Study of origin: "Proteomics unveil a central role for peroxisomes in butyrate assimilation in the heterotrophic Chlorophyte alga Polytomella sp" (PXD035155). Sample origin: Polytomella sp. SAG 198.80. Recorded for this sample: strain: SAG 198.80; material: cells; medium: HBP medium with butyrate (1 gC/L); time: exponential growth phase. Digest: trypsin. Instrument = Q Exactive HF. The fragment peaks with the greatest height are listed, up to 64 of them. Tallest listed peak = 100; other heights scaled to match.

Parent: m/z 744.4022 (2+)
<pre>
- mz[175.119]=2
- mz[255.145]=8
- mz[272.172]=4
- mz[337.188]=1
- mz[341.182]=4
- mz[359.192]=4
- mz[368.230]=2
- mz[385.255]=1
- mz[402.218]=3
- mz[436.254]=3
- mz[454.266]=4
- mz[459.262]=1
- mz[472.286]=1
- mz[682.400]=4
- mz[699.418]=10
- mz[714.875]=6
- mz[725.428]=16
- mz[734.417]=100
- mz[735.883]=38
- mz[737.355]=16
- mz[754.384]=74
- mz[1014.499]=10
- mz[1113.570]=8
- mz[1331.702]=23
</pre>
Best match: RPASNLDPYVVTR (90%)
PTMs: none
Theoretical neutral mass: 1486.7892 Da
Error: +0.4 ppm
Bonds covered: 5 of 12
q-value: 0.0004
Protein: Glutamine synthetase (PPAR00522_LOCUS9439, A0A7S0YJ23)
Protein positions: 362-374
Residues the ladder does not order: P2-D7, P8-Y9, V11-T12
Annotation:
  175.119 y1
  459.262 internal PYVV
  734.417 y6
  735.883 p-17^2
  737.355 b7-17
  754.384 b7
  1014.499 b9
  1113.570 b10
  1331.702 y12